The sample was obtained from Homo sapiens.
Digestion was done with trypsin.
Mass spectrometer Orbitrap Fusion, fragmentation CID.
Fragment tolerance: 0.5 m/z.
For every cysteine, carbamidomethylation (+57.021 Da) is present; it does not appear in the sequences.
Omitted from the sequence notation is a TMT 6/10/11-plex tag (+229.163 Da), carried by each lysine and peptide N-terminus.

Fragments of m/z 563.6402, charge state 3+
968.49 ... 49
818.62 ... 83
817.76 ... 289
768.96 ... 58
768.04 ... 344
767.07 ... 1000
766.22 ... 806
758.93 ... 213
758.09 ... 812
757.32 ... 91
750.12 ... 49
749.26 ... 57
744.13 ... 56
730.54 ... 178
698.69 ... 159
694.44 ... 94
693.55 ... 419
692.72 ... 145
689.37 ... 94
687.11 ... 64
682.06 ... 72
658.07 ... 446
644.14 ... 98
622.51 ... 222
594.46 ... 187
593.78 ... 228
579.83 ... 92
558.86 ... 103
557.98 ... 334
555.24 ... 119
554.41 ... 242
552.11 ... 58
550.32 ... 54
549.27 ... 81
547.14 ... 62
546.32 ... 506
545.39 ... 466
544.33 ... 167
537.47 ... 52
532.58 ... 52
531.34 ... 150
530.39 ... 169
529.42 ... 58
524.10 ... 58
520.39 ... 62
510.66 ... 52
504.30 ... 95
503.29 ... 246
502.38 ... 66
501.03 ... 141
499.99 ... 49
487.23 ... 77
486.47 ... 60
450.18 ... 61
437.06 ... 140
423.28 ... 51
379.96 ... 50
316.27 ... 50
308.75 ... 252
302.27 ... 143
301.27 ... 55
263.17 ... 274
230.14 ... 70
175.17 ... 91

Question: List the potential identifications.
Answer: GKGGNQGEGAAER
Estimated probability: 99%

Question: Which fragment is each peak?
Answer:
y1: 175.17
b4^2: 379.96
b5^2: 437.06
b6^2: 501.03
y5: 503.29
y5 iso1: 504.30
b7^2: 529.42
parent-H2O^3: 557.98
b9^2: 622.51
b10^2: 658.07
y7: 689.37
b11^2: 693.55
b12^2: 758.09

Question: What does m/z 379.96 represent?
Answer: What appears at m/z 379.96 is b4^2, namely the first 4 residues (GKGG), charge 2+.